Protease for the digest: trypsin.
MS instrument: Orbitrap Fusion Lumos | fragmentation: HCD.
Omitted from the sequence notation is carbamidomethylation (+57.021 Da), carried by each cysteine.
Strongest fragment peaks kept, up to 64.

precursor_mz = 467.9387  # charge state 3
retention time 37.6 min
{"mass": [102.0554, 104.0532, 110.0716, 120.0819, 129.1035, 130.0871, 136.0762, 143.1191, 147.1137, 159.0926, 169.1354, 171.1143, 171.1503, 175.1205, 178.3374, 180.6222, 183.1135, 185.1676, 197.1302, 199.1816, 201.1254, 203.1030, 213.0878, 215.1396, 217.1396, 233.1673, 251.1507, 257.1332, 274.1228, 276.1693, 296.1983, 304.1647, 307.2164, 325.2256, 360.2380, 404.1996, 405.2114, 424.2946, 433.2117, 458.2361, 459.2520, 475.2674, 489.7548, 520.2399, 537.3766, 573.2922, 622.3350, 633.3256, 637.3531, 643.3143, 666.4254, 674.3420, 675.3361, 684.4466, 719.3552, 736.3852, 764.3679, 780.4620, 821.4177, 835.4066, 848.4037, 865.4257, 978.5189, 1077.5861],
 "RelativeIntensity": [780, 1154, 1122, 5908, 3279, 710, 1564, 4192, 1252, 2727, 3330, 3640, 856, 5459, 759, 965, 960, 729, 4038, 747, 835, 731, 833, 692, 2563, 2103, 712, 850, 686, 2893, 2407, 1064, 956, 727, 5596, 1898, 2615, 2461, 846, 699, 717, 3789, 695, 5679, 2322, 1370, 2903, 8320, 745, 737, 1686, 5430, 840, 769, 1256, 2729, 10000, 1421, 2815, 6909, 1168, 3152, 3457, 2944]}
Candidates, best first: {"KPVVLENFN[+0.9840]GKR": "99%"}
Molecular formula: C63H104N18O18
Calculated mass: 1400.7776 Da
Mass error: +11.9 ppm
Intensity explained: 37%
Cleavages seen: 9 of 11
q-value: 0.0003
Peak identities:
102.0554	immonium E
120.0819	immonium F
175.1205	y1
180.6222	y3^2+
296.1983	internal-PVV
307.2164	b3-H2O
325.2256	b3
360.2380	y3
424.2946	b4
433.2117	y7^2+
458.2361	y4-NH3
475.2674	y4
489.7548	y8^2+
537.3766	b5
622.3350	y5
637.3531	y11^2+
666.4254	b6
719.3552	y6-NH3
736.3852	y6
780.4620	b7
848.4037	y7-NH3
865.4257	y7
978.5189	y8
1077.5861	y9